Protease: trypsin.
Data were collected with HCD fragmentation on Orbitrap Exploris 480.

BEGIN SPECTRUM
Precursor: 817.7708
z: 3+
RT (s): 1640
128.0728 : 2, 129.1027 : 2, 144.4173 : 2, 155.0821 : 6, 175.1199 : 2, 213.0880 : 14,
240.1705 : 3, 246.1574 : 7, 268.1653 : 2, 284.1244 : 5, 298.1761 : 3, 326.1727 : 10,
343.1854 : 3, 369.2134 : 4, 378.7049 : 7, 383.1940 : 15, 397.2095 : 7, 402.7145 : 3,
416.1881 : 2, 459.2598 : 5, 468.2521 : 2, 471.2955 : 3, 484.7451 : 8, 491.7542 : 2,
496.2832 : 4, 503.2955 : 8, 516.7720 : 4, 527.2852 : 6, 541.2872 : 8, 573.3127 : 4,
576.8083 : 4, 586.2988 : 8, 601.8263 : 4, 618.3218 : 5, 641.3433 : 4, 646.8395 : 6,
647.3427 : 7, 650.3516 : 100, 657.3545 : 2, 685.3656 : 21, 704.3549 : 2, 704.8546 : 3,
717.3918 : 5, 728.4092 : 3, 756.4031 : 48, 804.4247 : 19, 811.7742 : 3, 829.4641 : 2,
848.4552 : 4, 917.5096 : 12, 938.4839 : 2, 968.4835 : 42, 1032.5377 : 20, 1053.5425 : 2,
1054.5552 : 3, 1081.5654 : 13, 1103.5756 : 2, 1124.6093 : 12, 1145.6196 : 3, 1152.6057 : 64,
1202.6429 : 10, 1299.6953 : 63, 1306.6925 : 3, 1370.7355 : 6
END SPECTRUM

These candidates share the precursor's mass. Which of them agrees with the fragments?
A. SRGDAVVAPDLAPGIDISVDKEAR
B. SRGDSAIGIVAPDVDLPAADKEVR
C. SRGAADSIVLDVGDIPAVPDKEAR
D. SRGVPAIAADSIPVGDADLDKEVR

The answer is A, SRGDAVVAPDLAPGIDISVDKEAR.

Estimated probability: 99%
Marked peaks: internal PG at 155.0821, y1 at 175.1199, internal PD at 213.0880, y2 at 246.1574, internal VAP at 268.1653, internal APD at 284.1244, internal PDL at 326.1727, b7 2+ at 343.1854, b8 2+ at 378.7049, internal VAPD at 383.1940, internal APDL at 397.2095, y7 2+ at 402.7145, b4 at 416.1881, y8 2+ at 459.2598, b10 2+ at 484.7451, y4 at 503.2955, y9 2+ at 516.7720, b11 2+ at 541.2872, y10 2+ at 573.3127, b12 2+ at 576.8083, b6 at 586.2988, y11 2+ at 601.8263, y5 at 618.3218, y12-H2O 2+ at 641.3433, y12 2+ at 650.3516, b7 at 685.3656, y6 at 717.3918, a8 at 728.4092, b8 at 756.4031, y7 at 804.4247, y16 2+ at 848.4552, y8 at 917.5096, b10 at 968.4835, y9 at 1032.5377, b11 at 1081.5654, b22 2+ at 1103.5756, a12 at 1124.6093, y10 at 1145.6196, b12 at 1152.6057, y11 at 1202.6429, y12 at 1299.6953, y13 at 1370.7355